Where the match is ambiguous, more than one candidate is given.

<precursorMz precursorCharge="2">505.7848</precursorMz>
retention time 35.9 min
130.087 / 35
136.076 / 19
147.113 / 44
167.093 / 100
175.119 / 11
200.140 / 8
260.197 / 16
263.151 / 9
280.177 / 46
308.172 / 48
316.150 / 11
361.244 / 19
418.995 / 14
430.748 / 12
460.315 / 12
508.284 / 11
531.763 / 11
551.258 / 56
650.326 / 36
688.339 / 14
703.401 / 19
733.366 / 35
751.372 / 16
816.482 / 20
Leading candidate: [Carbamidomethyl]-HLQDVTLK [60%]; alternatively H[Carbamidomethyl]LQDVTLK [25%]
Protein's organism: Mus musculus | Neutral mass: 1009.555 Da
Peaks accounted for (best match):
130.087 y1-NH3
147.113 y1
167.093 a1
260.197 y2
280.177 a2
308.172 b2
316.150 int(DVT)
361.244 y3
460.315 y4
551.258 b4
650.326 b5
703.401 y6
733.366 b6-H2O
751.372 b6
816.482 y7

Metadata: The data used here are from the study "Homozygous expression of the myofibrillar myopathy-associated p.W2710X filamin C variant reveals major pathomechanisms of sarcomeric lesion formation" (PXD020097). Sample: Mus musculus. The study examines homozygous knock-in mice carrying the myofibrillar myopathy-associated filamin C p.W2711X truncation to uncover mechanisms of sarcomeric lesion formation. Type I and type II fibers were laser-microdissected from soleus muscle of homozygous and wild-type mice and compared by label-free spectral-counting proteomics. The peptides result from digestion with trypsin. Spectra were acquired on Q Exactive.